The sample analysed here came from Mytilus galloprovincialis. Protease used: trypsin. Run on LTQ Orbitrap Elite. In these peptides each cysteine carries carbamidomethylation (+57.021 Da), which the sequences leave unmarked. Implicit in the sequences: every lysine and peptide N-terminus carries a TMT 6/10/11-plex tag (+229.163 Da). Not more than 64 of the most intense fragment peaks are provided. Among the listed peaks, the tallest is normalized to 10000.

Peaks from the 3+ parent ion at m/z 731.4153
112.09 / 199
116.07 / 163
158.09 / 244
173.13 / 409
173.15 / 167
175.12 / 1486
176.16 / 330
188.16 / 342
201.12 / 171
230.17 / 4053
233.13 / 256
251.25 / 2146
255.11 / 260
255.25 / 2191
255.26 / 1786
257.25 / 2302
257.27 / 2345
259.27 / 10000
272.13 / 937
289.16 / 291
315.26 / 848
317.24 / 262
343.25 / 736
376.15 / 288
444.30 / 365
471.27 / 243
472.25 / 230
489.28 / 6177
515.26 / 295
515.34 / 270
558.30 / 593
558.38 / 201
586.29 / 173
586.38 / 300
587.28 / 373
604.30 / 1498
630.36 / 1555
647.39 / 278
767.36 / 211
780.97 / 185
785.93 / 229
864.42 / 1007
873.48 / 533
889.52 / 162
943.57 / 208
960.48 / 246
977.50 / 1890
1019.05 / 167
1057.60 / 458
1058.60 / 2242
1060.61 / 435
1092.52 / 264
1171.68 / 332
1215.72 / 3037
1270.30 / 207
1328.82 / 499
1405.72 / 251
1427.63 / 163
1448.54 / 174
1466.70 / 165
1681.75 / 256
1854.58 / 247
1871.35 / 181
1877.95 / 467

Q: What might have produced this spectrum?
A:
1. LTADKLDLPYN(deam)SLNR (very strong, 99%)

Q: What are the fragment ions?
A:
* 112.09 = Imm-R-NH3
* 158.09 = y1-NH3+
* 175.12 = y1+
* 230.17 = cleaved tag
* 272.13 = y2-NH3+
* 289.16 = y2+
* 315.26 = a1+
* 343.25 = b1+
* 376.15 = internal PYN(deam)
* 444.30 = b2+
* 471.27 = y4-H2O+
* 472.25 = y4-NH3+
* 489.28 = y4+
* 515.34 = b3+
* 586.29 = y5-H2O+
* 586.38 = internal DKL
* 587.28 = y5-NH3+
* 604.30 = y5+
* 630.36 = b4+
* 767.36 = y6+
* 864.42 = y7+
* 960.48 = y8-NH3+
* 977.50 = y8+
* 1092.52 = y9+
* 1215.72 = b7+
* 1328.82 = b8+

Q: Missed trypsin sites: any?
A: Yes; the enzyme missed 1, after K5.

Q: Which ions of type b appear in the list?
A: b1, b2, b3, b4, b7 and b8.

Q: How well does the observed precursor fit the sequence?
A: Calculated m/z: 731.4158; error: -0.6 ppm.

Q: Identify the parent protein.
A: Metalloendopeptidase (MGAL_10B008861, A0A8B6E1G7), residues 188 to 202.